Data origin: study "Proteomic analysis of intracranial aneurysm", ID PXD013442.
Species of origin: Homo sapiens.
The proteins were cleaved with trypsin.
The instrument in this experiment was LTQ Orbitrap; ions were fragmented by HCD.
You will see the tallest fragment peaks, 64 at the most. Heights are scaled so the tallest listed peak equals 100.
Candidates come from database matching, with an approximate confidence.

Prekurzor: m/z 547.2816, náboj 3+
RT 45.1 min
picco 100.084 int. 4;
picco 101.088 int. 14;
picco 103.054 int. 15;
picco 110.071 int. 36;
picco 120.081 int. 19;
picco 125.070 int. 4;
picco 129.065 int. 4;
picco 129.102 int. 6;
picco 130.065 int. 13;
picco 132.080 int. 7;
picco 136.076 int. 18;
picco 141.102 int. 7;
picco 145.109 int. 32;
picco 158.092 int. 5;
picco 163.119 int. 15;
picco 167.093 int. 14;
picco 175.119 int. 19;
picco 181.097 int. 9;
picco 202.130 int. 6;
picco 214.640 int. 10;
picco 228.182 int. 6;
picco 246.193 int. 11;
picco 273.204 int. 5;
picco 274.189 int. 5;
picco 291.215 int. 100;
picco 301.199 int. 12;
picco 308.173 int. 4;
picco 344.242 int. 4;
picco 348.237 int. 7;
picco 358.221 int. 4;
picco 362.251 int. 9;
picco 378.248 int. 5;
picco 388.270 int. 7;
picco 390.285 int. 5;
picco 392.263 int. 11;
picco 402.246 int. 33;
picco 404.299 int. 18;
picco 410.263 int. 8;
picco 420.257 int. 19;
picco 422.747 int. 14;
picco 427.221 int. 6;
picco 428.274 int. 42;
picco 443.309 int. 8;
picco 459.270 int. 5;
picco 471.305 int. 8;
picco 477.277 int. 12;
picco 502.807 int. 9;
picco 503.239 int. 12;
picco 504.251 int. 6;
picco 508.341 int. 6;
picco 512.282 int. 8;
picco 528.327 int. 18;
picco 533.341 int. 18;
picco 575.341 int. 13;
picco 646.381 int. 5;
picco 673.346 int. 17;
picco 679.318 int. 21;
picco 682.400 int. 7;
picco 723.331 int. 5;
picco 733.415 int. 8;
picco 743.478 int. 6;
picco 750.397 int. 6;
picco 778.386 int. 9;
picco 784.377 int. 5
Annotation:
291.215 y(1) +K[+144.1021]
428.274 y(2) +H
214.640 y(2)++
575.341 y(3) +F
646.381 y(4) +A
733.415 y(5) +S
308.173 b(1) +[+144.1021]-Y
679.318 b(5)
778.386 b(6) +V
273.204 y(1)-H2O
274.189 y(1)-NH3
410.263 y(2)-H2O
110.071 imm. H
120.081 imm. F
136.076 imm. Y
145.109 tag ion
Rank 1: [+144.1021]-YQEGGVESAFHK[+144.1021] - 0.99
PTMs: an iTRAQ 4-plex tag on the N-terminus and an iTRAQ 4-plex tag on K12; Elemental formula: C68[13C]6H110N18[15N]2O22; Monoisotopic mass: 1638.8246 Da; Error: -1.0 ppm; Intensity explained: 42%; Backbone bonds with an ion: 8 of 11; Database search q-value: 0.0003; From protein: Macrophage-capping protein (CAPG, P40121); Residues: 116-127; Taxon: Homo sapiens; Order taken from the database: Q2-G5